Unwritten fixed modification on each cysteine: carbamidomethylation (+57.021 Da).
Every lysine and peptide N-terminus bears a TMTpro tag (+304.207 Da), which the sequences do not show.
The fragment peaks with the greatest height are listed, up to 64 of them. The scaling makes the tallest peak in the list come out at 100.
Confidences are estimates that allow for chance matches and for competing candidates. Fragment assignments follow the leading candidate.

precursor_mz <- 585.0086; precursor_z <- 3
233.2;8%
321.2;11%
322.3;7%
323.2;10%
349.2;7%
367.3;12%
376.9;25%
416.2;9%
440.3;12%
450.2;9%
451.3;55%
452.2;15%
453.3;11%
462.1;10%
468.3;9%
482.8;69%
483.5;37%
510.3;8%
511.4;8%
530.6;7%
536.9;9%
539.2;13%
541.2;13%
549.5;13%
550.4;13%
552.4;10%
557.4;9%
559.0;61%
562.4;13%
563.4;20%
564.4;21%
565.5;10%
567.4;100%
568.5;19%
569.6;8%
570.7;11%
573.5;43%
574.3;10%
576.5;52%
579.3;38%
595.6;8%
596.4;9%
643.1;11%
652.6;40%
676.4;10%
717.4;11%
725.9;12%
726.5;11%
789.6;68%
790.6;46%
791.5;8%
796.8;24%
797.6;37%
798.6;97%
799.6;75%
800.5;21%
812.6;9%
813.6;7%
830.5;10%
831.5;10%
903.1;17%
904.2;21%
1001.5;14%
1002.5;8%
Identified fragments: b5(2+) 482.8 | y6 789.6 | b8(2+) 652.6 | b3(2+) 376.9 | y4 563.4 | y8 1001.5 | b6(2+) 539.2 | a1 440.3 | b9(2+) 725.9 | y5 676.4 | b1 468.3 | b2 596.4 | y3 450.2 | y8 iso1 1002.5
Possible peptides:
- YQRPDLLLFQR | secure
Modified residues: only the fixed ones; Formula: C75[13C]7H130N20[15N]2O20; Theoretical neutral mass: 1752.0007 Da; Precursor mass error: +1.8 ppm; Explained intensity: 23%; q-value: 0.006; Protein: Flap endonuclease GEN homolog 1 (GEN1, Q17RS7); Protein positions: 348-358; Organism: Homo sapiens; Residues whose order the peaks leave open: P4-D5, Q10-R11

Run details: The sample was sourced from Homo sapiens. Recorded for this sample: strain: HEK293; material: streptavidin pulldown of cell lysate; extract: biotinylated proteins (BASU proximity labelling, streptavidin enrichment); mixed conditions: ZIKV sfRNA-BoxB or control RNA motif, Zika virus or mock infection. Protease used: trypsin. For these measurements the instrument was Q Exactive HF and fragmentation was done by CID. Fragments were measured at unit resolution, so match them within 0.5 m/z.